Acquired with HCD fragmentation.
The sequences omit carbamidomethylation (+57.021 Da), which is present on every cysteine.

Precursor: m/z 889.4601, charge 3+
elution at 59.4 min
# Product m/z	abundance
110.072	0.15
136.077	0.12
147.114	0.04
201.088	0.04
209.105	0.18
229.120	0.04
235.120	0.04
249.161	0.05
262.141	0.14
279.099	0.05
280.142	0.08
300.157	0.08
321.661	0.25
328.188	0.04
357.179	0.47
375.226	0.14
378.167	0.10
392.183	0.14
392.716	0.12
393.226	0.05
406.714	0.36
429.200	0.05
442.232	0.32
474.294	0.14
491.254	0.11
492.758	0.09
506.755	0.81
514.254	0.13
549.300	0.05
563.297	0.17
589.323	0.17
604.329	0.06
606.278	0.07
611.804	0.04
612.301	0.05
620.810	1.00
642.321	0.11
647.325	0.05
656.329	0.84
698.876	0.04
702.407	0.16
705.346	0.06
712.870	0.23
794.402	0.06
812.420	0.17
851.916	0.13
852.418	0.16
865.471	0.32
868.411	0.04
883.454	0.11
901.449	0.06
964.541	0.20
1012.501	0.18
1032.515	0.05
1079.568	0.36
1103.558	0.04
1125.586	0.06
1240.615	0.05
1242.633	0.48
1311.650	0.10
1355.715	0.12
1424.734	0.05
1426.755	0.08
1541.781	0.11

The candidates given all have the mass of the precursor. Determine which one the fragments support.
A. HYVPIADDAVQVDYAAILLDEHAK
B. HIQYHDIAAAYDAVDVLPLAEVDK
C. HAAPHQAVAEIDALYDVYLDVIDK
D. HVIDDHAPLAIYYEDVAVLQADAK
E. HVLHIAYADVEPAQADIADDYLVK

C, namely HAAPHQAVAEIDALYDVYLDVIDK. b and y ion matches: 1 for A, 3 for B, 35 for C, 1 for D and 1 for E.

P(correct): 99%
Peak labels: 147.11: y1 +K | 262.14: y2 +D | 375.23: y3 +I | 474.29: y4 +V | 589.32: y5 +D | 702.41: y6 +L | 865.47: y7 +Y | 964.54: y8 +V | 1079.57: y9 +D | 1242.63: y10 +Y | 1355.72: y11 +L | 1426.76: y12 +A | 1541.78: y13 +D | 209.11: b2 +HA | 280.14: b3 +A | 514.25: b5 +PH | 321.66: b6^2+ +Q | 357.18: b7^2+ +A | 812.42: b8 +V | 406.71: b8^2+ | 883.45: b9 +A | 442.23: b9^2+ | 1012.50: b10 +E | 506.76: b10^2+ | 1125.59: b11 +I | 563.30: b11^2+ | 1240.62: b12 +D | 620.81: b12^2+ | 1311.65: b13 +A | 656.33: b13^2+ | 1424.73: b14 +L | 712.87: b14^2+ | 794.40: b15^2+ +Y | 851.92: b16^2+ +D | 901.45: b17^2+ +V | 611.80: b12-H2O^2+ | 612.30: b12-NH3^2+ | 647.33: b13-H2O^2+ | 201.09: int(AE) | 229.12: int(ID) | 235.12: int(PH) | 279.10: int(YD) | 300.16: int(VAE) | 328.19: int(LDV) | 378.17: int(YDV) | 392.18: int(LYD) | 429.20: int(AEID) | 491.25: int(LYDV) | 110.07: immonium H | 136.08: immonium Y | 852.42: b16^2+ M+1